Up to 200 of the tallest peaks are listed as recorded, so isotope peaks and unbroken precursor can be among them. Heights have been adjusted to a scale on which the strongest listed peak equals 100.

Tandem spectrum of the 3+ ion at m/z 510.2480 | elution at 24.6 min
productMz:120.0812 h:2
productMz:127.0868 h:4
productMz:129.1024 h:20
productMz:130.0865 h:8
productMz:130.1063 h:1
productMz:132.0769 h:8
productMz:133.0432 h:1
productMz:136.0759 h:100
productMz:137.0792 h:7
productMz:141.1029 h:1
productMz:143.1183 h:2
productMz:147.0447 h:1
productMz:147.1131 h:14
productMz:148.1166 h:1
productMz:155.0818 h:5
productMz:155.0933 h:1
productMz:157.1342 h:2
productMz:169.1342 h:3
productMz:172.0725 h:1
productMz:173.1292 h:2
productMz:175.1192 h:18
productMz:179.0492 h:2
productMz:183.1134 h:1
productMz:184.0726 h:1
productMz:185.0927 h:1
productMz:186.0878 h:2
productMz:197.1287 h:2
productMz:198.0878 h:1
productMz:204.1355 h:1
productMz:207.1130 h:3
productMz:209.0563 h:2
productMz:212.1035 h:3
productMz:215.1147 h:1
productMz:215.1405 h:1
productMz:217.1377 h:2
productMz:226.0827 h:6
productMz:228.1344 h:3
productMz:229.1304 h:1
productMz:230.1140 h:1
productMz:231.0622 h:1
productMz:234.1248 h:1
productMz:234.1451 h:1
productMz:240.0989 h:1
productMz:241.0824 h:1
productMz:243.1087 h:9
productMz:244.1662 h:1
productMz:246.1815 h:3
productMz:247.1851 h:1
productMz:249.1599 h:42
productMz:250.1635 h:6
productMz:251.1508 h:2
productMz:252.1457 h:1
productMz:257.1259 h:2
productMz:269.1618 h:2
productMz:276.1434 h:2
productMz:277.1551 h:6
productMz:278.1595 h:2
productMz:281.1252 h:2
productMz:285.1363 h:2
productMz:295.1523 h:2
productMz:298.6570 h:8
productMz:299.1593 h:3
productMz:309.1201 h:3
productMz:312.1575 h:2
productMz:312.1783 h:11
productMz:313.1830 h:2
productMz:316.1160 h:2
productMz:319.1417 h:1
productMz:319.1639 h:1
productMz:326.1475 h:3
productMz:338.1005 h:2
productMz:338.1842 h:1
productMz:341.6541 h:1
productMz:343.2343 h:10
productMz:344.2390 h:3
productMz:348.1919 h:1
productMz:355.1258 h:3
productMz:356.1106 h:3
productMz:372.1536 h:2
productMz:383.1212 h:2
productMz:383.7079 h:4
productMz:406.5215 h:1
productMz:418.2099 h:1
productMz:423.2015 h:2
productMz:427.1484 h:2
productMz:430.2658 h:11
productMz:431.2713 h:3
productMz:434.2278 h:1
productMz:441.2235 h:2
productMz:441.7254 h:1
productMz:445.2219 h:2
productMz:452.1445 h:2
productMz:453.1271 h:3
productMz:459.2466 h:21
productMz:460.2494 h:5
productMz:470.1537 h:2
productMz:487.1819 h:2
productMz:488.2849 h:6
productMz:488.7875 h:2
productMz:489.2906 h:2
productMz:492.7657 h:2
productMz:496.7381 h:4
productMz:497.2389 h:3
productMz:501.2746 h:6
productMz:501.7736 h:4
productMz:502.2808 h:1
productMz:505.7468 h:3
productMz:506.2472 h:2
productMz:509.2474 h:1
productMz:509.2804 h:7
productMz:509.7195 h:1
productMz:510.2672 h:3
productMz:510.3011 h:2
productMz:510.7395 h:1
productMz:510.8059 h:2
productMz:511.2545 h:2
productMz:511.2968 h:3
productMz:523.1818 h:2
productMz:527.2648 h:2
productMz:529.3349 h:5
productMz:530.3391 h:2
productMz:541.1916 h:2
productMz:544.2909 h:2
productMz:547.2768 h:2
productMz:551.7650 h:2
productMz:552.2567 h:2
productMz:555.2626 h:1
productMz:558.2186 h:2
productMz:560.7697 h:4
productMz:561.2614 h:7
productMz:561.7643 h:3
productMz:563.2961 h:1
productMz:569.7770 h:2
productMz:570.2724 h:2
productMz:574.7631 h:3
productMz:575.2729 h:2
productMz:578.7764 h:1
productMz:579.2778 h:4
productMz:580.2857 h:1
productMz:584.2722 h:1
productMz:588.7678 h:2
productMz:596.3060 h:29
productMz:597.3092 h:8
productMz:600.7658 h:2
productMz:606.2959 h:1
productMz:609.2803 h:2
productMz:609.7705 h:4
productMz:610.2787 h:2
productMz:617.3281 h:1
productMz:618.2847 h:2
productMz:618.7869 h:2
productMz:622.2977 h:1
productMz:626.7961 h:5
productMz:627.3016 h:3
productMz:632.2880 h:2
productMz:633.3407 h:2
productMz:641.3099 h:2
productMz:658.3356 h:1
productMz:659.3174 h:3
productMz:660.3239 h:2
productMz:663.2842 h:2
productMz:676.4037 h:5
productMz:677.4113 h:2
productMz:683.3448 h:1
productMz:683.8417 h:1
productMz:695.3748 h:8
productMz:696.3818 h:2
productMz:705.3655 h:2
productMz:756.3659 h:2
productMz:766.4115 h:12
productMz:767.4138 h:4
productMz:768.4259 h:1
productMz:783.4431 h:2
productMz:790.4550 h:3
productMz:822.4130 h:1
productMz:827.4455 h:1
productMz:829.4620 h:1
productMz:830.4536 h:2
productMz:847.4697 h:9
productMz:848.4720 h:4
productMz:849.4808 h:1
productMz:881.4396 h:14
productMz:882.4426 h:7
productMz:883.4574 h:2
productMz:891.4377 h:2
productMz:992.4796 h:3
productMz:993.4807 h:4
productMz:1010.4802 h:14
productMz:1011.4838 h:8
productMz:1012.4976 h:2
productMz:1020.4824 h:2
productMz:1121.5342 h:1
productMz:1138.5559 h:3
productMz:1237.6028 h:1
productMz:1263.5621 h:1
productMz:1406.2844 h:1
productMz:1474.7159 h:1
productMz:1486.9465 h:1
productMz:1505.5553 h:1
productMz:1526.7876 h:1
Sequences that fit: {"YLNQEDAVHFHR": "99%"}
Modifications: none
Chemical formula: C68H97N21O20
Error: +0.2 ppm
Matched intensity: 54%
From protein: Oxygen-dependent coproporphyrinogen-III oxidase, mitochondrial (CPOX, P36551)
Taxon: Homo sapiens
Order taken from the database: Y1-L2
Assigned peaks:
175.1192  y1
312.1783  y2
459.2466  y3
596.3060  y4
298.6570  y4^2
695.3748  y5
348.1919  y5^2
766.4115  y6
383.7079  y6^2
881.4396  y7
441.2235  y7^2
1010.4802  y8
505.7468  y8^2
569.7770  y9^2
626.7961  y10^2
277.1551  b2
609.2803  b10^2
295.1523  y2-17
579.2778  y4-17
992.4796  y8-18
496.7381  y8-18^2
560.7697  y9-18^2
561.2614  y9-17^2
618.2847  y10-17^2
600.7658  b10-17^2
249.1599  a2
215.1147  internal NQ-28
228.1344  internal LN
243.1087  internal NQ
285.1363  internal HF
316.1160  internal EDA
372.1536  internal NQE
423.2015  internal DAVH
487.1819  internal NQED
120.0812  imm. F
136.0759  imm. Y
137.0792  imm. Y+i
250.1635  a2+i
278.1595  b2+i
299.1593  y4^2+i
313.1830  y2+i
441.7254  y7^2+i
460.2494  y3+i
497.2389  y8-18^2+i
506.2472  y8^2+i
561.7643  y9-17^2+i
580.2857  y4-17+i
597.3092  y4+i
618.7869  y10-17^2+i
627.3016  y10^2+i
696.3818  y5+i
767.4138  y6+i
882.4426  y7+i
993.4807  y8-18+i
1011.4838  y8+i

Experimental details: The sample under study is from Homo sapiens. Sample details: clinical group: histologically normal; time: adult; material: monocytes; extract: basic reversed-phase peptide fractionation; method: basic reversed-phase fractionation, LTQ Orbitrap Elite; fraction: 16. Acquired with HCD fragmentation.